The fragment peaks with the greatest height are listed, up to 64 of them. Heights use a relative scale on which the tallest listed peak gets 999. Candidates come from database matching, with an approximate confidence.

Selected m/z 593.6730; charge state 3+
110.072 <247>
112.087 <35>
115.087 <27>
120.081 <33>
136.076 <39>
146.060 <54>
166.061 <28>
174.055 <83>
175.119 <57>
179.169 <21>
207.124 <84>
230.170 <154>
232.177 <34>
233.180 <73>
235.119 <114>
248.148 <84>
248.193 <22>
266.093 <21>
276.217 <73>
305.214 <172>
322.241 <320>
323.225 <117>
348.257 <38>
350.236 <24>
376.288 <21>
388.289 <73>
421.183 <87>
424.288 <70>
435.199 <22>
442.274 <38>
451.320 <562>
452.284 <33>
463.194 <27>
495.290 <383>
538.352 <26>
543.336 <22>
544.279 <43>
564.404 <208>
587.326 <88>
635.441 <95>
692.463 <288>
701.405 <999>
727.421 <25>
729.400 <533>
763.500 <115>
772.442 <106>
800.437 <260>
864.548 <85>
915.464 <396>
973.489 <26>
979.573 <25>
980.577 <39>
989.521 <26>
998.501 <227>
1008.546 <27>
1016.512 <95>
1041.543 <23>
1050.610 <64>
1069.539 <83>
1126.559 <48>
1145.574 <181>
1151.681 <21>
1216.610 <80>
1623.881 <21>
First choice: [+304.2071]-W[+3.9949]PHADTAGAIK[+304.2071] (0.90)
Modified residues: a TMTpro tag on the N-terminus, oxidation to kynurenine on W1 and a TMTpro tag on K11
Elemental formula: C68[13C]14H129N17[15N]4O22
Monoisotopic mass: 1777.9972 Da
Error: -0.0 ppm
Bond coverage: 9 of 10
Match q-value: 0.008
Protein match: ES1 protein homolog, mitochondrial (GATD3A, A0A9F2PMT1)
Location: 126-136
Taxon: Python bivittatus
Precursor neutral mass: 1777.997 Da
Order not shown by the fragments: P2-H3
Labelled peaks:
110.072: imm(H)
207.124: int PH-CO
235.119: int PH
305.214: tag ion
421.183: int PHAD
451.320: y1
495.290: b1
544.279: b7^2
564.404: y2
635.441: y3
692.463: y4
701.405: a3
729.400: b3
763.500: y5
772.442: a4
800.437: b4
864.548: y6
915.464: b5
979.573: y7
998.501: b6-H2O
1016.512: b6
1050.610: y8
1069.539: b7-H2O
1126.559: b8-H2O

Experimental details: Organism of origin: Python bivittatus. Experimental condition: material: heart ventricle tissue; mixed: pooled feeding timepoints (TMT multiplex). Protease: trypsin. Instrument of acquisition: Q Exactive HF-X. The peak lists were processed by MaxQuant, which moves fragments of known charge to their 1+ m/z.